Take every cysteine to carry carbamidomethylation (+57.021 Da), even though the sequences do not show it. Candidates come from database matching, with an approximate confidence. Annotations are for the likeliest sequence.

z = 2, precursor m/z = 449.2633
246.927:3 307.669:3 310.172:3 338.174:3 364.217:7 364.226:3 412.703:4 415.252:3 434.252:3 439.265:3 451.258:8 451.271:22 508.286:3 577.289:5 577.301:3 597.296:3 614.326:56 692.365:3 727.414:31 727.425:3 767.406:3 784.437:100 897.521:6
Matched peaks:
451.271: y3 +LYR
614.326: y4 +Y
307.669: y4 2+
727.414: y5 +L
364.217: y5 2+
784.437: y6 +G
597.296: y4-NH3
767.406: y6-NH3
897.521: p
Ranked matches:
- LGLYLYR - weak
- IGLYLYR - weak
Mass alone cannot separate the I and L versions.
Neutral mass: 896.512 Da

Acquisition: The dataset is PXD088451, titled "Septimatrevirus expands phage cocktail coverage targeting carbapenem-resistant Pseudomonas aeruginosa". Cleavage enzyme: trypsin. Spectra from timsTOF HT.